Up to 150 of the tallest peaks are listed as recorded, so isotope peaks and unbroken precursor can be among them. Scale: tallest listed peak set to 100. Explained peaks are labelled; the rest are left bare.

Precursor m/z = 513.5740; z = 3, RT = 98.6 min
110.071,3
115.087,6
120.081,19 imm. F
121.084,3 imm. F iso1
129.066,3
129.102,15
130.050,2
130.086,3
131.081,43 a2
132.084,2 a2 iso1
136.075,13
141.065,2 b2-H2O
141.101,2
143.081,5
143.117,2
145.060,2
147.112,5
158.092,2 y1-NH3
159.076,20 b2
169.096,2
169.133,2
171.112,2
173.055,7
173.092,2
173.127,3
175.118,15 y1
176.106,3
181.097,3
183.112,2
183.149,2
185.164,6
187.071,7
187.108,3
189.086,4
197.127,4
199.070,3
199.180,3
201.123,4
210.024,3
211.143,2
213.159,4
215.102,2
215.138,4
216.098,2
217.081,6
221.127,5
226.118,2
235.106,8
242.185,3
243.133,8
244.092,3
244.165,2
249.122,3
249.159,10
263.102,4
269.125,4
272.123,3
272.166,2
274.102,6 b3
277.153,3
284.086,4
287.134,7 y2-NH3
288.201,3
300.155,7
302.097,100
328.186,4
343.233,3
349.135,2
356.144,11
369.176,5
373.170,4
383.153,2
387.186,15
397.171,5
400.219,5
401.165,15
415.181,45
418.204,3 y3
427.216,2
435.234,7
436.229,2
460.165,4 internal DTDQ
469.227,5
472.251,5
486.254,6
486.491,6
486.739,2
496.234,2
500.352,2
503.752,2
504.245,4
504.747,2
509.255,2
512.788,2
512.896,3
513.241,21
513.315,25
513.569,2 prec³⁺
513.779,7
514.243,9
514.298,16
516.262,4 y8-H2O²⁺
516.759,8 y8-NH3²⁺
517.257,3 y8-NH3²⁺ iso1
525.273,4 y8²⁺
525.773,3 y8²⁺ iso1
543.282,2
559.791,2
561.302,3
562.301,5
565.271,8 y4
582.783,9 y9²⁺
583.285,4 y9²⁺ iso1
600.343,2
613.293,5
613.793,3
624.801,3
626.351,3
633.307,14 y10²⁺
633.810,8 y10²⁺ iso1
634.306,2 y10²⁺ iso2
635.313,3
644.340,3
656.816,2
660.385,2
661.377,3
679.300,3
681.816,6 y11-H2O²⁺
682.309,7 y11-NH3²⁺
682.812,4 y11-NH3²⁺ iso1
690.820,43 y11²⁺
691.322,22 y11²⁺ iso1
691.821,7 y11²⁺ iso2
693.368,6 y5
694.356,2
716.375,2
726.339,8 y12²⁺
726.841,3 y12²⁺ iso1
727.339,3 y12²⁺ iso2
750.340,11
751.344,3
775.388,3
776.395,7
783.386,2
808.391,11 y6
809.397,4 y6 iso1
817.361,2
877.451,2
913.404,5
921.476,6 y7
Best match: SADTDQIDKFNER (99%)
PTMs: none | Formula: C63H99N19O26 | Calculated monoisotopic mass: 1537.7009 Da | Precursor error: -0.5 ppm | Matched intensity: 33% | Order not shown by the fragments: N11-E12

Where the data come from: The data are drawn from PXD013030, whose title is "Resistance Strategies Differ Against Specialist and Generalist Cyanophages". Conditions of this sample: organism: Synechococcus; treatment: cyanophage infection. Digested with trypsin. MS2 spectra: HCD, acquired on Q Exactive.